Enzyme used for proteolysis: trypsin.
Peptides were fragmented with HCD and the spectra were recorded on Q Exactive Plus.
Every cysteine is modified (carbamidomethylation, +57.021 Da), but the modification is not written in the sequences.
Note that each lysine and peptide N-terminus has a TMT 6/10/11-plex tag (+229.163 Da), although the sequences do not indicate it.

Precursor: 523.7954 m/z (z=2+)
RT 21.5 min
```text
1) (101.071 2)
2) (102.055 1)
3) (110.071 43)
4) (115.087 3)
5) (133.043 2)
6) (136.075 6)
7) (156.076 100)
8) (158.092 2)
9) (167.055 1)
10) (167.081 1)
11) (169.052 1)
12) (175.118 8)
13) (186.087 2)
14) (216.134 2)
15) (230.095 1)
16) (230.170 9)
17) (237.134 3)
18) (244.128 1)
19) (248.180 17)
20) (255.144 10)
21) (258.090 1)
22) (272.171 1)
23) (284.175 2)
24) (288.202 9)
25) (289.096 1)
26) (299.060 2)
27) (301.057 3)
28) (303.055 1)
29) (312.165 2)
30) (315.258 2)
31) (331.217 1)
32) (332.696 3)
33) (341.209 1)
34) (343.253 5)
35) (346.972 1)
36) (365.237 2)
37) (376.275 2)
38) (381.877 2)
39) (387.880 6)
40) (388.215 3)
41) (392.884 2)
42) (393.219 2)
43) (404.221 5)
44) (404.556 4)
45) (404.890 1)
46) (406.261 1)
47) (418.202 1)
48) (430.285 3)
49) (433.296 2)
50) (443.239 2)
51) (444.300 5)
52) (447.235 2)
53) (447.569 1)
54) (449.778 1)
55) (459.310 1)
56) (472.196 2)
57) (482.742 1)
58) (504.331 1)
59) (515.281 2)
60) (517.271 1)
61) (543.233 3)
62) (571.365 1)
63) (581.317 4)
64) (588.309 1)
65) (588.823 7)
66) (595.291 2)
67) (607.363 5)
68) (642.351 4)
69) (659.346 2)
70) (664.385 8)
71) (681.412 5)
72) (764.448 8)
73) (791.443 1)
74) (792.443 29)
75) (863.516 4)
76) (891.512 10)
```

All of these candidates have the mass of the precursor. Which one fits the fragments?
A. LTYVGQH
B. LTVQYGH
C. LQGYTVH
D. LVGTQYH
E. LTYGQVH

E
Match counts for b and y ions: 5 for A, 4 for B, 5 for C, 3 for D and 8 for E.

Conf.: 0.98
Peak identities:
- 101.07: immonium Q
- 110.07: immonium H
- 136.08: immonium Y
- 156.08: y1
- 158.09: internal-GQ-28
- 186.09: internal-GQ
- 230.17: cleaved tag
- 237.13: y2-18
- 255.14: y2
- 315.26: a1
- 343.25: b1
- 444.30: b2
- 515.28: parent-17^2
- 607.36: b3
- 664.39: b4
- 764.45: a5
- 792.44: b5
- 863.52: a6
- 891.51: b6